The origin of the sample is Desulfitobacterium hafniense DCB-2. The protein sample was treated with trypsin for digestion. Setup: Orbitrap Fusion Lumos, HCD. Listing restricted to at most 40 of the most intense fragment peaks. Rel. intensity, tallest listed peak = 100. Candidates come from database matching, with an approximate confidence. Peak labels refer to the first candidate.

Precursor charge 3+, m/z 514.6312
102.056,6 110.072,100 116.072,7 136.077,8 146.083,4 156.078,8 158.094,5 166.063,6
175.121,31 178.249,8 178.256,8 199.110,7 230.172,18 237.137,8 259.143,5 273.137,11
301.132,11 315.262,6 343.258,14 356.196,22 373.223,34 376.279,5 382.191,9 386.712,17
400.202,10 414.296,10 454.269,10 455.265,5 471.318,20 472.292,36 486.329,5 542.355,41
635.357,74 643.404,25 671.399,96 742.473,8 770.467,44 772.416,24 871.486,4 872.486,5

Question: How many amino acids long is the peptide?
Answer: 12 residues long.

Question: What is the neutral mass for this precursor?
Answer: 1540.872 Da = 3 × (m/z − 1.00728).

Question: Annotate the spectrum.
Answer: y1 = 175.121, y3 = 373.223, y4 = 472.292, y5 = 635.357, y6 = 772.416, y6++ = 386.712, y7 = 871.486, b1 = 343.258, b2 = 414.296, b3 = 471.318, b4 = 542.355, b5 = 671.399, b6 = 770.467, b7++ = 454.269, y1-NH3 = 158.094, y2-NH3 = 259.143, y3-NH3 = 356.196, y4-NH3 = 455.265, a1 = 315.262, a5 = 643.404, a6 = 742.473, PT internal = 199.110, VH internal = 237.137, HY-CO internal = 273.137, HY internal = 301.132, VHY internal = 400.202, imm. E = 102.056, imm. H = 110.072, imm. Y = 136.077, whole tag = 230.172, y7 M+1 = 872.486

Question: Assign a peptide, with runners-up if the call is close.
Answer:
  [TMT6plex]-LAGAEVHYVPTR 99%

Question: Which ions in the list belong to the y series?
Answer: y1, y3, y4, y5, y6 and y7.

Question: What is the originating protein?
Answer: Aminotransferase (Dhaf_2403, B8FTJ7), residues 132 to 143.

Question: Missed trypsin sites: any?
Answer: There are none.